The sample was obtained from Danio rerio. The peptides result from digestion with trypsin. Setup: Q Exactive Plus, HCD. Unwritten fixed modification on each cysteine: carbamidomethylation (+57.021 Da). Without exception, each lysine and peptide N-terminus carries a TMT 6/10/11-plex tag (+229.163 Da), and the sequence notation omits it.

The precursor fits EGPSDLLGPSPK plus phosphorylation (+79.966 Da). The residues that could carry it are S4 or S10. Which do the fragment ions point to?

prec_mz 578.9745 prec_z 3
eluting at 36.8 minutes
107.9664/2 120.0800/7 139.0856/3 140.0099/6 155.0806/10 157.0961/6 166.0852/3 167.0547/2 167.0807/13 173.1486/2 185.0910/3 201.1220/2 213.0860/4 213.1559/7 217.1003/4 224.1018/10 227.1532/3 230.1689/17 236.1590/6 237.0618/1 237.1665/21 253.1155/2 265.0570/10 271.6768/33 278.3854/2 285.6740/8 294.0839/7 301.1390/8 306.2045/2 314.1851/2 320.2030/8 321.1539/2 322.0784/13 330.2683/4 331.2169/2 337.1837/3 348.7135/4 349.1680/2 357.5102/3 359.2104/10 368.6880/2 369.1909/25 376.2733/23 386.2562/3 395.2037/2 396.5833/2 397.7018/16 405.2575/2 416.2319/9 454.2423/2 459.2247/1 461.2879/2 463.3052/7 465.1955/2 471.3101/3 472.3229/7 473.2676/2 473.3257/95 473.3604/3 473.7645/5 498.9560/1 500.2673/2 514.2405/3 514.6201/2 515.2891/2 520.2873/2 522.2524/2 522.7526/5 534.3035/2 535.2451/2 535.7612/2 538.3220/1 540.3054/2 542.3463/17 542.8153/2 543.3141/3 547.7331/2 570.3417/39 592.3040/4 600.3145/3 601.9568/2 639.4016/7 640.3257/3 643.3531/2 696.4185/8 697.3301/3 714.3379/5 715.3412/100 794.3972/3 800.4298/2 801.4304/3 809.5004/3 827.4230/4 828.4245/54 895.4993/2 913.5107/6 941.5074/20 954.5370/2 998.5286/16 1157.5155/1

y4 2+ at 369.1909, b5 at 715.3412 and b6 at 828.4245 can be matched with the modification on S10, but not with it on S4. Assigned site S10: EGPSDLLGPS(ph)PK.

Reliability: 99%
Marked peaks: 155.0806: internal GP, 157.0961: internal PS-CO, 167.0807: internal PS-H2O, 185.0910: internal PS, 230.1689: tag ion, 237.0618: internal PS(ph)-CO, 237.1665: y2 2+, 265.0570: internal PS(ph), 271.6768: y3-H3PO4 2+, 320.2030: y4-H3PO4 2+, 322.0784: internal GPS(ph), 331.2169: a1, 348.7135: y5-H3PO4 2+, 359.2104: b1, 369.1909: y4 2+, 376.2733: y1, 397.7018: y5 2+, 405.2575: y6-H3PO4 2+, 416.2319: b2, 454.2423: y6 2+, 473.3257: y2, 542.3463: y3-H3PO4, 600.3145: b4, 639.4016: y4-H3PO4, 640.3257: y3, 696.4185: y5-H3PO4, 697.3301: b5-H2O, 715.3412: b5, 794.3972: y5, 800.4298: a6, 809.5004: y6-H3PO4, 828.4245: b6, 913.5107: a7, 941.5074: b7, 998.5286: b8